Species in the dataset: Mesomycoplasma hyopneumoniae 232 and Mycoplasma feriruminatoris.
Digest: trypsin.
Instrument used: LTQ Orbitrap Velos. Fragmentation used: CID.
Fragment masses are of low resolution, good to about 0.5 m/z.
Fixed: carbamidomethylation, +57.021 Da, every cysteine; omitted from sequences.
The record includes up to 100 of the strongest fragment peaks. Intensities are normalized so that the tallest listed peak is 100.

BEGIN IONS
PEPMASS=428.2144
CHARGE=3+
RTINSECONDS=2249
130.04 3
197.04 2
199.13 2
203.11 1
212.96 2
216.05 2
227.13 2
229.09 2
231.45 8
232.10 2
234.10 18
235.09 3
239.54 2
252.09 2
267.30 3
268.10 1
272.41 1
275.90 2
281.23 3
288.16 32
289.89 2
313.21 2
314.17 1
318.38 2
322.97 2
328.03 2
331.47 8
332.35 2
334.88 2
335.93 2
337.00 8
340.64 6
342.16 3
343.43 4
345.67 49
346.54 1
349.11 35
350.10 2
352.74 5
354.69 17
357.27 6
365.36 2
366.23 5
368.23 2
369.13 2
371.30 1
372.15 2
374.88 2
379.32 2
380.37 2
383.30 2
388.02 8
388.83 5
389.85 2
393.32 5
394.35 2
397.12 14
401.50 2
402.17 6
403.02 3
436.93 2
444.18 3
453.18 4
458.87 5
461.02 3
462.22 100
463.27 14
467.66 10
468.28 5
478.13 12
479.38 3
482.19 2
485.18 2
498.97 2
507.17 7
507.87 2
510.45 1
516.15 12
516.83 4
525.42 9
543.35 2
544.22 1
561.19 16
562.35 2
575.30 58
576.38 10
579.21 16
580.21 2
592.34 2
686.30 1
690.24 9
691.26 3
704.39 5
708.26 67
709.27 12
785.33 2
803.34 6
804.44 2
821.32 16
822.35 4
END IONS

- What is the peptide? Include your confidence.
  NHPETEILDSK (prob. 99%)

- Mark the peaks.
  [(234.10, "y2"), (462.22, "y4"), (575.30, "y5"), (288.16, "y5²⁺"), (704.39, "y6"), (352.74, "y6²⁺"), (478.13, "b4"), (579.21, "b5"), (708.26, "b6"), (354.69, "b6²⁺"), (821.32, "b7"), (525.42, "b9²⁺"), (130.04, "y1-NH3"), (444.18, "y4-H2O"), (561.19, "b5-H2O"), (690.24, "b6-H2O"), (345.67, "b6-H2O²⁺"), (803.34, "b7-H2O"), (349.11, "y3 or b3"), (467.66, "y8²⁺ or b8²⁺"), (516.15, "y9²⁺ or b9-H2O²⁺"), (463.27, "y4 isotope"), (562.35, "b5-H2O isotope"), (576.38, "y5 isotope"), (580.21, "b5 isotope"), (709.27, "b6 isotope"), (804.44, "b7-H2O isotope"), (822.35, "b7 isotope")]